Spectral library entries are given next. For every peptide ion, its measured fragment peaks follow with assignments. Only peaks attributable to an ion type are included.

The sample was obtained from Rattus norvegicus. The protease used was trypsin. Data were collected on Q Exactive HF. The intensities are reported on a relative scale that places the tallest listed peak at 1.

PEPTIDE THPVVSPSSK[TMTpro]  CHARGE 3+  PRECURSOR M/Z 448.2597
m/z 110.07 (0.325) "imm. H"
m/z 157.10 (0.220) "SP-CO internal"
m/z 167.08 (0.117) "SP-H2O internal"
m/z 169.13 (0.443) "PV-CO internal"
m/z 185.09 (0.143) "SP internal"
m/z 187.11 (0.063) "VS internal"
m/z 197.13 (0.419) "PV internal"
m/z 211.12 (0.112) "a2"
m/z 221.10 (0.072) "b2-H2O"
m/z 239.11 (1.000) "b2"
m/z 284.16 (0.052) "VSP internal"
m/z 296.20 (0.217) "PVV internal"
m/z 305.21 (0.244) "cleaved tag"
m/z 336.17 (0.101) "b3"
m/z 361.72 (0.068) "y4²⁺"
m/z 383.23 (0.282) "PVVS internal"
m/z 407.24 (0.062) "a4"
m/z 435.23 (0.284) "b4"
m/z 451.32 (0.785) "y1"
m/z 506.31 (0.052) "a5"
m/z 520.34 (0.079) "y2-H2O"
m/z 534.30 (0.265) "b5"
m/z 538.35 (0.814) "y2"
m/z 593.34 (0.029) "a6"
m/z 603.32 (0.411) "b6-H2O"
m/z 607.37 (0.094) "y3-H2O"
m/z 621.33 (0.288) "b6"
m/z 625.38 (0.649) "y3"
m/z 704.43 (0.080) "y4-H2O"
m/z 722.44 (0.135) "y4"
m/z 787.41 (0.037) "b8-H2O"
m/z 791.46 (0.034) "y5-H2O"
m/z 805.42 (0.024) "b8"
Probability correct: 99%